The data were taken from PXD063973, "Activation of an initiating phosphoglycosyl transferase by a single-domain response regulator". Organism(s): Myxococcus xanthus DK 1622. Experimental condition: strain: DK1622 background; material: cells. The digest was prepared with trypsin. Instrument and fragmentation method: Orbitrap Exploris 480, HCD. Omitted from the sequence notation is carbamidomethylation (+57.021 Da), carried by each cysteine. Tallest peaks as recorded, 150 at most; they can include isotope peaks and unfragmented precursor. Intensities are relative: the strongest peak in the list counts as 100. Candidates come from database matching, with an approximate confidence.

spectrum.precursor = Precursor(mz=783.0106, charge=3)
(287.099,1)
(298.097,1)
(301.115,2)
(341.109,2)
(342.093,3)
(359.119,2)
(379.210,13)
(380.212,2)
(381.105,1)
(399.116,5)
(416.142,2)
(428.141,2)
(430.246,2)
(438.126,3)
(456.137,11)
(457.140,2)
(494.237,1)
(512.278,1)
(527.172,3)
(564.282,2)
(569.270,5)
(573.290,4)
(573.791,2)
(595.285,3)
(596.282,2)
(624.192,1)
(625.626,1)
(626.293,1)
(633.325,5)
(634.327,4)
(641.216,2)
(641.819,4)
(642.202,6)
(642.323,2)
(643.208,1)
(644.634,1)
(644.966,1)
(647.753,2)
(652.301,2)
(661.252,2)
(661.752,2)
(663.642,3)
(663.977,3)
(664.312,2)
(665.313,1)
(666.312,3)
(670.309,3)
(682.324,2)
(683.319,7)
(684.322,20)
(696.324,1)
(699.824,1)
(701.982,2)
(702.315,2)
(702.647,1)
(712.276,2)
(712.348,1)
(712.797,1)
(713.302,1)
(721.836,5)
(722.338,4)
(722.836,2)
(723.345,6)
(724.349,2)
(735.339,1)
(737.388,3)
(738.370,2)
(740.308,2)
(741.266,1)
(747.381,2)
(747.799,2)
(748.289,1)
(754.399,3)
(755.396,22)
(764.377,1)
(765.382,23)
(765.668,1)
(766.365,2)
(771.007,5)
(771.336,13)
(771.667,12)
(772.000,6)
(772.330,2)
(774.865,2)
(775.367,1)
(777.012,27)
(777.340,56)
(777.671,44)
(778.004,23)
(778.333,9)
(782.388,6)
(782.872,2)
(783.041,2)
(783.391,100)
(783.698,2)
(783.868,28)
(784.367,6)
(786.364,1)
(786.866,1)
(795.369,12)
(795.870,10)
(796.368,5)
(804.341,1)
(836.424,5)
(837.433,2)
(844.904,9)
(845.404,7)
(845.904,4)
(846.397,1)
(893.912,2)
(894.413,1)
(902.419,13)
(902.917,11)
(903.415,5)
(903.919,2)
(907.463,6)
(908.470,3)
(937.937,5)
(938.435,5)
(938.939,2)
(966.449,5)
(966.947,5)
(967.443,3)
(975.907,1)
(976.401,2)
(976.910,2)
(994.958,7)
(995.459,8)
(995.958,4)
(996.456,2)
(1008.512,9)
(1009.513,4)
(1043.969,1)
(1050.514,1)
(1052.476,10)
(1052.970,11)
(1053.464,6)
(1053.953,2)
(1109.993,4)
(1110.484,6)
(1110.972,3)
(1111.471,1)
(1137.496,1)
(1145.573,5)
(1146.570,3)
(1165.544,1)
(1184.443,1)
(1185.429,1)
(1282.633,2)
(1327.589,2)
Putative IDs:
1. QDDGGADVFCHHTAIQTDGFR 0.99
Theoretical neutral mass: 2346.0084 Da
Precursor error: +0.7 ppm
Bonds covered: 18 of 20
Protein match: Cold-shock protein CspA (cspA, Q1DBV4)
Position in protein: 20-40
Cleavage: one end was not made by the enzyme
Order taken from the database: G19-R21
Peak labels: y3 at 379.210 | y4 at 494.237 | y5 at 595.285 | y6 at 723.345 | y7 at 836.424 | y8 at 907.463 | y9 at 1008.512 | y10 at 1145.573 | y10++ at 573.290 | y11 at 1282.633 | y11++ at 641.819 | y12++ at 721.836 | y13++ at 795.369 | y14++ at 844.904 | y15++ at 902.419 | y16++ at 937.937 | y17++ at 966.449 | y18++ at 994.958 | y18+++ at 663.642 | y19++ at 1052.476 | y19+++ at 701.982 | y20++ at 1109.993 | b3 at 359.119 | b4 at 416.142 | y10-H2O++ at 564.282 | y13-H2O++ at 786.364 | y15-NH3++ at 893.912 | b3-H2O at 341.109 | b3-NH3 at 342.093 | b4-NH3 at 399.116 | b5-NH3 at 456.137 | b6-NH3 at 527.172 | b7-H2O at 641.216 | b7-NH3 at 642.202 | b8-NH3 at 741.266 | b11-H2O at 1184.443 | b11-NH3 at 1185.429 | b12-H2O++ at 661.252 | b12-NH3++ at 661.752 | b13-NH3++ at 712.276 | b18-H2O++ at 975.907 | b18-NH3++ at 976.401 | precursor-H2O+++ at 777.012 | precursor-NH3+++ at 777.340 | int CH at 298.097 | int DGGA at 301.115 | y3 M+1 at 380.212 | b5-NH3 M+1 at 457.140 | y10++ M+1 at 573.791 | y11++ M+1 at 642.323 | b7-NH3 M+1 at 643.208 | y18+++ M+1 at 663.977 | y18+++ M+2 at 664.312 | y19+++ M+1 at 702.315 | y19+++ M+2 at 702.647 | y12++ M+1 at 722.338 | y12++ M+2 at 722.836 | y6 M+1 at 724.349 | precursor-NH3+++ M+1 at 777.671 | precursor-NH3+++ M+2 at 778.004 | precursor-NH3+++ M+3 at 778.333 | y13-H2O++ M+1 at 786.866 | y13++ M+1 at 795.870 | y13++ M+2 at 796.368 | y7 M+1 at 837.433 | y14++ M+1 at 845.404 | y14++ M+2 at 845.904 | y15-NH3++ M+1 at 894.413 | y15++ M+1 at 902.917 | y15++ M+2 at 903.415 | y15++ M+3 at 903.919 | y8 M+1 at 908.470 | y16++ M+1 at 938.435 | y16++ M+2 at 938.939 | y17++ M+1 at 966.947 | y17++ M+2 at 967.443 | b18-NH3++ M+1 at 976.910 | y18++ M+1 at 995.459 | y18++ M+2 at 995.958 | y18++ M+3 at 996.456 | y9 M+1 at 1009.513 | y19++ M+1 at 1052.970 | y19++ M+2 at 1053.464 | y10 M+1 at 1146.570